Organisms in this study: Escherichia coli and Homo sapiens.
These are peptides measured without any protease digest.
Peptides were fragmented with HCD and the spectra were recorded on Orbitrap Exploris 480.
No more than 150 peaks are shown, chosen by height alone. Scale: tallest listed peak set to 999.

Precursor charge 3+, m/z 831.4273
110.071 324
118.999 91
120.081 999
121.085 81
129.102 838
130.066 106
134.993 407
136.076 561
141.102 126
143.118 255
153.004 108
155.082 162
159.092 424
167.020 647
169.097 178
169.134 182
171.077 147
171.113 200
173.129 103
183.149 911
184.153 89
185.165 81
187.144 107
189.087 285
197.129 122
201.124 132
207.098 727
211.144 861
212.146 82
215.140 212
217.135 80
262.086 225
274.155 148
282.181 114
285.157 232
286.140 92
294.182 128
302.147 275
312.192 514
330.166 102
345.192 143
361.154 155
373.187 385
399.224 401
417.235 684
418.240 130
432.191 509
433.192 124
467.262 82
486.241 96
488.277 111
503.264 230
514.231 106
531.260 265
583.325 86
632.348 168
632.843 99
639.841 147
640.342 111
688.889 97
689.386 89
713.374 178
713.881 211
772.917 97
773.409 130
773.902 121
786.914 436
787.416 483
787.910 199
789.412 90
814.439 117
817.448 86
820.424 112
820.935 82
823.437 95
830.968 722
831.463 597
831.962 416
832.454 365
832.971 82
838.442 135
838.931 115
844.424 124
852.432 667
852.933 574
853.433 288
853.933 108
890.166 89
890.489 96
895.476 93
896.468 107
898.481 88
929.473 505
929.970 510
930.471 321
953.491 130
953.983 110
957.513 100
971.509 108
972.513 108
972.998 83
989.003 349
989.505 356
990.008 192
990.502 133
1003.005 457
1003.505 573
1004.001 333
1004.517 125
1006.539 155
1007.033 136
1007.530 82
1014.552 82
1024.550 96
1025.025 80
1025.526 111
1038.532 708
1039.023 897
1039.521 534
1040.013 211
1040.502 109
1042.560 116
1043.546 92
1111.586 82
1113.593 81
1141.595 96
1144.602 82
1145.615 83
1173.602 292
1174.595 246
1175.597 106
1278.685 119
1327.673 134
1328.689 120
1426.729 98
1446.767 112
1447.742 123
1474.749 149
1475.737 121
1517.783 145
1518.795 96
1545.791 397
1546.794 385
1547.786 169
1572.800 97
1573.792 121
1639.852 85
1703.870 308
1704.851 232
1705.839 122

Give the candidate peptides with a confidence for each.
AVNM(ox)VPFPRLHFFMPGFAPLTS
Estimated confidence: near certain, 99%

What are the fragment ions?
110.071 is Imm-H, 120.081 is Imm-F, 121.085 is Imm-F M+1, 143.118 is a2, 171.113 is b2, 189.087 is y2-H2O, 207.098 is y2, 282.181 is int(APL), 285.157 is b3, 294.182 is int(PLT-H2O), 312.192 is int(PLT), 361.154 is int(VNM(ox)), 373.187 is int(PGFA), 399.224 is y4-H2O, 417.235 is y4, 418.240 is y4 M+1, 432.191 is b4, 433.192 is int(FMPG), 467.262 is b5-CH4SO, 488.277 is y5, 503.264 is a5, 514.231 is b5-NH3, 531.260 is b5, 583.325 is int(PGFAPL), 639.841 is b11^2+, 640.342 is b11^2+ M+1, 713.374 is b12^2+, 713.881 is b12^2+ M+1, 786.914 is b13^2+, 787.416 is b13^2+ M+1, 787.910 is b13^2+ M+2, 789.412 is y8, 852.432 is b14^2+, 852.933 is b14^2+ M+1, 853.433 is b14^2+ M+2, 853.933 is b14^2+ M+3, 929.473 is b16^2+, 929.970 is b16^2+ M+1, 930.471 is b16^2+ M+2, 972.513 is y17-H2O^2+, 972.998 is y17-NH3^2+, 1003.005 is b17^2+, 1003.505 is b17^2+ M+1, 1004.001 is b17^2+ M+2, 1038.532 is b18^2+, 1278.685 is b11, 1572.800 is b13, 1573.792 is b13 M+1, 1639.852 is b14-CH4SO, 1703.870 is b14